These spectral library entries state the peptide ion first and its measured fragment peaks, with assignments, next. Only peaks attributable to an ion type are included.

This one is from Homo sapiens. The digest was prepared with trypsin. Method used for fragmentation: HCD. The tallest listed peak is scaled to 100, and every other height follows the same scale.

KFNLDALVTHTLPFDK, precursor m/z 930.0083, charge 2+
101.1075	4	a1
110.0717	5	imm. H
120.0809	5	imm. F
129.1024	39	y1-H2O
147.1127	7	y1
217.1336	7	internal-PF-CO
228.1342	5	internal-NL
244.1290	4	y2-H2O
245.1299	5	internal-PF
258.1602	5	b2-H2O
262.1421	19	y2
276.1701	6	b2
360.1553	18	internal-PFD
372.2026	4	b3-H2O
373.1880	7	b3-NH3
390.2130	5	b3
409.2090	11	y3
414.1983	5	internal-NLDA
475.3041	7	a4
488.2490	7	y4-H2O
503.2984	7	b4
506.2610	100	y4
611.8325	10	b11-H2O 2+
618.3254	13	b5
619.3399	15	y5
620.8384	8	b11 2+
668.3738	4	b12-H2O 2+
689.3655	7	b6
720.3899	11	y6
774.4493	4	a7
802.4456	7	b7
856.9560	6	b15 2+
857.4518	17	y7
865.9645	4	y15 2+
866.4614	5	y15 2+ isotope
901.5128	10	b8
920.9992	4	precursor-H2O 2+
921.4984	8	precursor-NH3 2+
958.4976	18	y8
1002.5617	7	b9
1057.5715	12	y9
1139.6151	6	b10
1170.6512	10	y10
1222.6615	6	b11-H2O
1240.6678	12	b11
1241.6837	19	y11
1325.7511	4	a12
1335.7412	11	b12-H2O
1353.7510	19	b12
1356.7148	17	y12
1469.8085	6	y13
1583.8434	7	y14
Est. probability: 99%

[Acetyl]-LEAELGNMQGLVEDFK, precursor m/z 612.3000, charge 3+
128.1072	46	a1
129.1021	45	y1-H2O
130.0862	25	y1-NH3
147.1127	37	y1
257.1483	17	a2
285.1447	48	b2
294.1815	85	y2
300.1556	9	internal-ELG
342.2021	11	internal-LVE
344.1435	9	internal-VED
356.1822	32	b3
409.2083	13	y3
457.2267	12	a4
485.2222	65	b4
538.2505	32	y4
598.3085	24	b5
637.3193	50	y5
655.3300	23	b6
750.4047	21	y6
769.3758	11	b7
807.4257	100	y7
918.4529	31	y8-NH3
935.4898	10	y8
Est. probability: 99%

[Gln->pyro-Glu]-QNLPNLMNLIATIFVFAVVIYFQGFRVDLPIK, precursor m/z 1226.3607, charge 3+
147.1140	3	y1
184.1094	7	internal-PN-CO
212.1046	77	internal-PN
311.1732	3	a3
325.1894	41	internal-NLP
339.1689	7	b3
357.2512	23	y3
359.1761	5	internal-NLM
456.2297	7	internal-PNLM
470.3380	29	y4
533.2404	6	b5-NH3
550.2669	34	b5
570.2726	17	internal-PNLMN
646.3252	6	b6-NH3
663.3516	100	b6
683.3566	20	internal-PNLMNL
777.3672	3	b7-NH3
794.3901	7	b7
840.5263	3	y7
1004.4966	3	b9-NH3
1021.5208	35	b9
1044.6365	11	y9
1056.1100	3	y18 2+
1113.6320	5	y29 3+
1113.9702	19	y29 3+ isotope
1129.6510	13	y19 2+
1172.6866	9	y10
1186.1907	6	y20 2+
1236.7295	21	y21 2+
1272.2460	49	y22 2+
1319.7540	11	y11
1320.2760	3	y23-NH3 2+
1328.7836	36	y23 2+
1385.3228	10	y24 2+
1385.8212	23	y24 2+ isotope
1433.8350	6	y25-NH3 2+
1442.3442	35	y25 2+
1482.8221	18	y12
1507.8805	18	y26 2+
1595.9135	13	y13
1694.9813	15	y14
1794.0212	6	y15
1865.0734	6	y16
2012.1663	11	y17
2258.2949	3	y19
2259.2896	5	y19 isotope
Est. probability: 99%

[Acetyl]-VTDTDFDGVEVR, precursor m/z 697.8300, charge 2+
102.0555	12	imm. E
114.0916	100	a1
120.0810	28	imm. F
175.1190	38	y1
215.1392	41	a2
217.0809	12	internal-TD
225.1228	29	b2-H2O
243.1339	27	b2
274.1870	21	y2
340.1502	12	b3-H2O
358.1605	10	b3
403.2290	9	y3
559.3196	47	y5
674.3477	24	y6
821.4167	37	y7
936.4432	27	y8
1037.4906	33	y9
1134.5028	8	y10-H2O
1135.5160	8	y10-H2O isotope
1152.5176	53	y10
1253.5658	16	y11
Est. probability: 99%

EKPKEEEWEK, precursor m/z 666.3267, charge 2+
129.1028	100	y1-H2O
130.0865	9	y1-NH3
147.1133	18	y1
159.0916	3	imm. W
226.1559	11	internal-KP
240.1349	61	b2-H2O
258.1459	10	b2
276.1566	5	y2
355.1993	2	b3
462.2389	6	y3
466.2691	3	b4-NH3
537.7597	50	y8 2+
591.2789	2	y4
601.8079	9	y9 2+
613.2833	3	internal-PKEEE
657.3223	52	precursor-H2O 2+
720.3255	2	y5
831.3591	2	y6-H2O
849.3669	13	y6
977.4608	7	y7
1056.4938	3	b8
1074.5117	71	y8
1167.5250	2	b9-H2O
1185.5558	2	b9
Est. probability: 90%